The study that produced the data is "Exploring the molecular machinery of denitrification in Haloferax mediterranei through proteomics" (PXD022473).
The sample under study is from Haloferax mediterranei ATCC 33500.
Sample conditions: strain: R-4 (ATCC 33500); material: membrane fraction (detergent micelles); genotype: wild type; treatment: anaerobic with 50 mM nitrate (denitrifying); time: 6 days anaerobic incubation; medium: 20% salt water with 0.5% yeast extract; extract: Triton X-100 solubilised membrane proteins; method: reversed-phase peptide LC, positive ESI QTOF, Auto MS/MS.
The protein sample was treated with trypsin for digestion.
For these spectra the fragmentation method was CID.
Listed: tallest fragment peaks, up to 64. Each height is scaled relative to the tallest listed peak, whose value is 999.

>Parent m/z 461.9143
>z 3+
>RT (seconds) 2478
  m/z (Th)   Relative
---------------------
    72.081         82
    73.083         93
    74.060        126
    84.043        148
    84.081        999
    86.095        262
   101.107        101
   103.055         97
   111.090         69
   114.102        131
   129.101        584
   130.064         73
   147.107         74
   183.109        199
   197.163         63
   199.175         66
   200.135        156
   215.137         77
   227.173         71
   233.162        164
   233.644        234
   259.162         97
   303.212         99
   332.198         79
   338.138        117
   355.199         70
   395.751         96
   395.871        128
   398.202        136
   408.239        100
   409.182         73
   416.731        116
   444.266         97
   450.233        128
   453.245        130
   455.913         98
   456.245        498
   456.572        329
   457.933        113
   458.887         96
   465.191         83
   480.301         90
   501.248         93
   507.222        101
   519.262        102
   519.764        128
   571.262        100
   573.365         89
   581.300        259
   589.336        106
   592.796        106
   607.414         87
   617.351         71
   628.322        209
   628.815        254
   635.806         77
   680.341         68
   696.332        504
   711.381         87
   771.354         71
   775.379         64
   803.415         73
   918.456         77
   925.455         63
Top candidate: KAFLEVDDYKR, probability 0.99
Molecular formula: C63H98N16O19 | Explained intensity: 48% | Bonds covered: 8 of 10 | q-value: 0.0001 | Organism: Haloferax mediterranei | Residues the ladder does not order: L4-E5, K10-R11
What each peak is: {"y2": 303.212, "y3 2+": 233.644, "y4": 581.300, "y5": 696.332, "y6 2+": 398.202, "y8 2+": 519.262, "y9 2+": 592.796, "y10 2+": 628.322, "b5": 589.336, "b7": 803.415, "b8": 918.456, "b2-NH3": 183.109, "a1": 101.107, "p-H2O 3+": 455.913, "p-NH3 3+": 456.245, "internal AFL": 332.198, "Imm-V": 72.081, "Imm-E-H2O": 84.043, "Imm-K-NH3": 84.081, "Imm-L/I": 86.095, "y8 2+ isotope": 519.764}